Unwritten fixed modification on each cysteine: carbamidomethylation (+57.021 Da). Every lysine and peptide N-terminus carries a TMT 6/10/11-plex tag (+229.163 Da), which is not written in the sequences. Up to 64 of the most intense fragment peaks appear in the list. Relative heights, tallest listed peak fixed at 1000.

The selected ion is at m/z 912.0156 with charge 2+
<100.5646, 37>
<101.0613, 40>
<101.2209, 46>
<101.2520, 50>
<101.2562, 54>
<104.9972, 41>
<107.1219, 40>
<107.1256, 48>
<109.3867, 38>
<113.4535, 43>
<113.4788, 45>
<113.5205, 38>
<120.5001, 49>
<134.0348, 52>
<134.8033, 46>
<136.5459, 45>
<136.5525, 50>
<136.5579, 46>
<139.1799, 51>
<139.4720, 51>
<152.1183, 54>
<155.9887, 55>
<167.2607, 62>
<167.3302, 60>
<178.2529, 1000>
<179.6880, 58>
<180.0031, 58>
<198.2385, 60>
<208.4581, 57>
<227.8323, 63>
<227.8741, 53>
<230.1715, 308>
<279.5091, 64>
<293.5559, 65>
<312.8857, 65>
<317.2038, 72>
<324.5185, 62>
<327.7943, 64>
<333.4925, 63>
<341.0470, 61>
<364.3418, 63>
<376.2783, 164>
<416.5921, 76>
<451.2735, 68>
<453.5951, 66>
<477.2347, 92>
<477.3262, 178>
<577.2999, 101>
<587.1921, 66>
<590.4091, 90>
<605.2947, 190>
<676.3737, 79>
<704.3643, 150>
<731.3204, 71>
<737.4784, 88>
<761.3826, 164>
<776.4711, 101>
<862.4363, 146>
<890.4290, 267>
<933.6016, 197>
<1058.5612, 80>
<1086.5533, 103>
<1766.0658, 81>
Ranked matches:
1. SCQVGEPVFLTK: 0.99
Molecular formula: C76[13C]8H137N17[15N]2O23S | Error: +5.6 ppm | Explained intensity: 40% | Bond coverage: 10 of 11 | From protein: Antitoxin (Dhaf_3301, B8G2G9) | Organism: Desulfitobacterium hafniense | Stretches of unproven order: P7-V8
Fragment ions:
230.1715,intact tag
317.2038,b1
376.2783,y1
477.2347,b2
477.3262,y2
577.2999,a3
590.4091,y3
605.2947,b3
704.3643,b4
737.4784,y4
761.3826,b5
862.4363,a6
890.4290,b6
933.6016,y6
1058.5612,a8
1086.5533,b8

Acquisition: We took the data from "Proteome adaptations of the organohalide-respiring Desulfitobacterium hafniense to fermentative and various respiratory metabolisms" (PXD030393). Material from Desulfitobacterium hafniense DCB-2 was analysed. Experimental condition: strain: DCB-2; material: cells; extract: OFF-Gel peptide fraction; fraction: 06. The digest was prepared with trypsin. Spectra were recorded on Orbitrap Fusion Lumos using HCD fragmentation.